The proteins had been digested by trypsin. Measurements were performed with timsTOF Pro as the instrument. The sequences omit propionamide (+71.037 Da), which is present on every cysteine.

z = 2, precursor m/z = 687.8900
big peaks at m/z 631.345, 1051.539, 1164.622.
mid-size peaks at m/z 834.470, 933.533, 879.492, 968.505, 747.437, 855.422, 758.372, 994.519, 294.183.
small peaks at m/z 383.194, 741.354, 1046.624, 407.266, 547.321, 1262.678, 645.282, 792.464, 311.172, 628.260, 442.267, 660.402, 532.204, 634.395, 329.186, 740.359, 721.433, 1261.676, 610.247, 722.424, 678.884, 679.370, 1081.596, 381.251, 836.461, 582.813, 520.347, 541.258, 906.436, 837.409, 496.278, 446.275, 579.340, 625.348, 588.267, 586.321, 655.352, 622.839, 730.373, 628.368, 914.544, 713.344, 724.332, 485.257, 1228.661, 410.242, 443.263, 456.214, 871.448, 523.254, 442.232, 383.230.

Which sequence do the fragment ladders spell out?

The precursor ion at m/z 687.8900 carries charge 2+, so its neutral mass is 1373.765 Da.

y-ion series, C-terminus onward, starting at 19.018 (water plus a proton):
y2 294.183: +275.165 = a gap (could be F + K, in either order)
y3 407.266: +113.083 = L/I
y4 520.347: +113.081 = L/I
y5 634.395: +114.048 = N
y6 721.433: +87.038 = S
y7 792.464: +71.031 = A
y8 879.492: +87.028 = S
y9 994.519: +115.027 = D
y10 1051.539: +57.020 = G
y11 1164.622: +113.083 = L/I
y12 1261.676: +97.054 = P
From the last y ion up to MH+: 113.10 = L/I

b ladder, read from the N-terminal end, beginning with a proton (1.007):
b(n) 381.251: +380.244 = an open gap
b(n) 496.278: +115.027 = D
b(n) 855.422: +359.144 = an open gap
b(n) 968.505: +113.083 = L/I
b(n) 1081.596: +113.091 = L/I
b(n) 1228.661: +147.065 = F
Final b -> MH+ less water: 128.10 = K

The matching sequence is LPIGDSASNLLFK, which has a calculated mass of 1373.755 Da. The steps do not tell L from I, so the letters chosen there are not shown by the ladders.

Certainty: 99%
Identified fragments: 631.345 = y12++, 1051.539 = y10, 1164.622 = y11, 879.492 = y8, 968.505 = b10, 855.422 = b9, 994.519 = y9, 294.183 = y2, 383.194 = internal PIGD, 407.266 = y3, 1262.678 = y12 13C, 792.464 = y7, 634.395 = y5, 721.433 = y6, 1261.676 = y12, 678.884 = p-H2O++, 679.370 = p-NH3++, 1081.596 = b11, 381.251 = b4, 582.813 = y11++, 520.347 = y4, 837.409 = b9-H2O, 496.278 = b5, 622.839 = y12-NH3++, 1228.661 = b12